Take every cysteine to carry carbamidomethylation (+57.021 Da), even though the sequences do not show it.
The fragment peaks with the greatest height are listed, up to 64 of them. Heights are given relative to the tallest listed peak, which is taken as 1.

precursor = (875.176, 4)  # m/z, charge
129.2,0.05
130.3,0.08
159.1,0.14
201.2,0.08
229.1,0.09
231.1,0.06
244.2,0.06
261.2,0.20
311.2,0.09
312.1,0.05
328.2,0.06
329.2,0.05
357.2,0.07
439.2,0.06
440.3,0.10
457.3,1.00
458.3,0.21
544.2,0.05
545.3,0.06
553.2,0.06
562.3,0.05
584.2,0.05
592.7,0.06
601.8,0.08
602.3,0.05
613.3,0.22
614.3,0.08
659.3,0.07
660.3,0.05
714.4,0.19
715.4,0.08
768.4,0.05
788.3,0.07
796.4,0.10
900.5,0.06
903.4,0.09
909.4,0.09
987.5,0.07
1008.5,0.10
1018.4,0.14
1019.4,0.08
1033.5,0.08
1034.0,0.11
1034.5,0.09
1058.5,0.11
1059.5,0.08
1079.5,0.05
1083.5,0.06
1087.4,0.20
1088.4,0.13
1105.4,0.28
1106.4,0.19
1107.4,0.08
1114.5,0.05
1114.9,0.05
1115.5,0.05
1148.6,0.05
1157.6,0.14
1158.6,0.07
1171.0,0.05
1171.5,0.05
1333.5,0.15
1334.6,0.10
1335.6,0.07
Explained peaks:
| m/z | ion |
|---|---|
| 261.2 | y2 +NK |
| 457.3 | y4 +PV |
| 229.1 | y4 2+ |
| 613.3 | y6 +GV |
| 714.4 | y7 +T |
| 900.5 | y8 +W |
| 987.5 | y9 +S |
| 1058.5 | y10 +A |
| 1157.6 | y11 +V |
| 796.4 | y15 2+ |
| 1034.0 | y19 2+ |
| 1083.5 | y20 2+ +V |
| 1148.6 | y21 2+ +M |
| 357.2 | b3 +KLD |
| 545.3 | b5 +ST |
| 659.3 | b6 +N |
| 788.3 | b7 +E |
| 903.4 | b8 +D |
| 1018.4 | b9 +D |
| 1105.4 | b10 +S |
| 553.2 | b10 2+ |
| 601.8 | b11 2+ +P |
| 1333.5 | b12 +M |
| 1114.5 | b20 2+ |
| 1171.5 | b21 2+ +I |
| 244.2 | y2-NH3 |
| 439.2 | y4-H2O |
| 440.3 | y4-NH3 |
| 909.4 | y17-H2O 2+ |
| 1087.4 | b10-H2O |
| 159.1 | immonium W |
| 458.3 | y4 13C |
| 614.3 | y6 13C |
| 715.4 | y7 13C |
| 1019.4 | b9 13C |
| 1059.5 | y10 13C |
| 1106.4 | b10 13C |
| 1158.6 | y11 13C |
| 1334.6 | b12 13C |
Suggested sequence: KLDSTNEDDSPMVTEEDIAHIVASWTGVPVNK, probability 0.99
Mods: none
Bond coverage: 20 of 31
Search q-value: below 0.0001
Taxon: Trichodesmium erythraeum
Neutral mass: 3496.675 Da
Residues whose order the peaks leave open: K1-D3, S4-T5, T14-D17, I18-H20, G27-V28, P29-V30, N31-K32

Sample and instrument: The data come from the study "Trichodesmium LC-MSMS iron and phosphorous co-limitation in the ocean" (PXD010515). Organism: Trichodesmium erythraeum IMS101. Conditions of this sample: strain: IMS101. Proteins were subjected to digestion with trypsin. These spectra were measured on Orbitrap Fusion. Expect fragment mass errors of up to 0.5 m/z.